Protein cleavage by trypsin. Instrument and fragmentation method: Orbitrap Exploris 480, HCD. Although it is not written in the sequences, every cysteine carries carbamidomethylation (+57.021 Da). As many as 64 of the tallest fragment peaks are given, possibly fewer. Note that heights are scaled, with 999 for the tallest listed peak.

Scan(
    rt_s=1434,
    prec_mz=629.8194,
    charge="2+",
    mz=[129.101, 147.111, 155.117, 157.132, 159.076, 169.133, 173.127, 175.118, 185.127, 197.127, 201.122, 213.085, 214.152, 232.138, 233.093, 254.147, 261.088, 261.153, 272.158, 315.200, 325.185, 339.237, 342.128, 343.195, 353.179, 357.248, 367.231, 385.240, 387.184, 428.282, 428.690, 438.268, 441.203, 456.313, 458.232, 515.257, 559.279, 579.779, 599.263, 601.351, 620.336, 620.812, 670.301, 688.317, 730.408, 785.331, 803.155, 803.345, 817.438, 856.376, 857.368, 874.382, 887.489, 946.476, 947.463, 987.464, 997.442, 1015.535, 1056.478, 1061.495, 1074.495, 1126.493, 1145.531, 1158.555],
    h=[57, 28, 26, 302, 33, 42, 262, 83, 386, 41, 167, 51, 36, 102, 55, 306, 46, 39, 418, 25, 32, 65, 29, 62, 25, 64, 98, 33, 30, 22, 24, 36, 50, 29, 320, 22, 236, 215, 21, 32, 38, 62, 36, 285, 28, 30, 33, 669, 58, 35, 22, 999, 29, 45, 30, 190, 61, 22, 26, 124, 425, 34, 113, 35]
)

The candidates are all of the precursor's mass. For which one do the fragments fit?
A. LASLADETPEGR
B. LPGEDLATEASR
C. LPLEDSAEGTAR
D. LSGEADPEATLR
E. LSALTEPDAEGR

A. Matched b and y fragment ions: 13 for A, 2 for B, 2 for C, 6 for D and 8 for E.

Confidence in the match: very high, 99%
Identified fragments: 175.12 is y1 | 232.14 is y2 | 458.23 is y4 | 559.28 is y5 | 688.32 is y6 | 803.35 is y7 | 874.38 is y8 | 987.46 is y9 | 1074.50 is y10 | 1145.53 is y11 | 185.13 is b2 | 272.16 is b3 | 385.24 is b4 | 441.20 is y4-NH3 | 785.33 is y7-H2O | 856.38 is y8-H2O | 428.69 is y8-H2O 2+ | 1056.48 is y10-H2O | 254.15 is b3-H2O | 367.23 is b4-H2O | 438.27 is b5-H2O | 157.13 is a2 | 357.25 is a4 | 620.81 is p-H2O 2+ | 159.08 is AS internal | 173.13 is SL-CO internal | 201.12 is SL internal | 343.20 is ASLA internal | 387.18 is SLAD internal